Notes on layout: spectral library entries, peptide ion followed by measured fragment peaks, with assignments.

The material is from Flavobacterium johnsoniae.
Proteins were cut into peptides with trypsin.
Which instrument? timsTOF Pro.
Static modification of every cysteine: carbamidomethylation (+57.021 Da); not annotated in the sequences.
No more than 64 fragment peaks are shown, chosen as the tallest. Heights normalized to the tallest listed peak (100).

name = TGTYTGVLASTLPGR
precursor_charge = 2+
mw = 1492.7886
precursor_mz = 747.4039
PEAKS
237.125 | 3
260.125 | 4 = b3
312.169 | 4 = y3-NH3
329.193 | 31 = y3
377.182 | 9
405.179 | 10 = b4-H2O
423.188 | 9 = b4
433.217 | 5
442.278 | 23 = y4
462.205 | 3
488.217 | 7
496.241 | 7 = a5
499.251 | 3
506.224 | 20 = b5-H2O
519.225 | 5
524.235 | 13 = b5
534.293 | 4
536.297 | 3
543.325 | 18 = y5
545.238 | 9
561.260 | 4
563.244 | 12 = b6-H2O
579.281 | 6
581.257 | 12 = b6
609.319 | 5
612.344 | 6 = y6-H2O
630.358 | 58 = y6
634.321 | 4
636.315 | 3
644.304 | 8
652.328 | 11 = a7
662.314 | 30 = b7-H2O
680.326 | 20 = b7
688.366 | 3 = y14-NH3^2
701.394 | 87 = y7
707.390 | 4
730.409 | 5
736.416 | 6
749.384 | 4
765.394 | 9
775.400 | 14 = b8-H2O
793.410 | 20 = b8
814.479 | 100 = y8
846.437 | 7 = b9-H2O
864.441 | 8 = b9
866.477 | 7
883.449 | 6
913.546 | 19 = y9
955.450 | 6
965.466 | 4
970.570 | 64 = y10
1034.514 | 4 = b11-H2O
1071.616 | 53 = y11
1073.613 | 4
1105.506 | 9
1147.602 | 8 = b12-H2O
1234.684 | 23 = y12
1310.682 | 5
1432.756 | 13
1457.788 | 8
1475.784 | 41
1478.788 | 5
1493.792 | 52 = precursor
1496.757 | 11
Conf.: 99%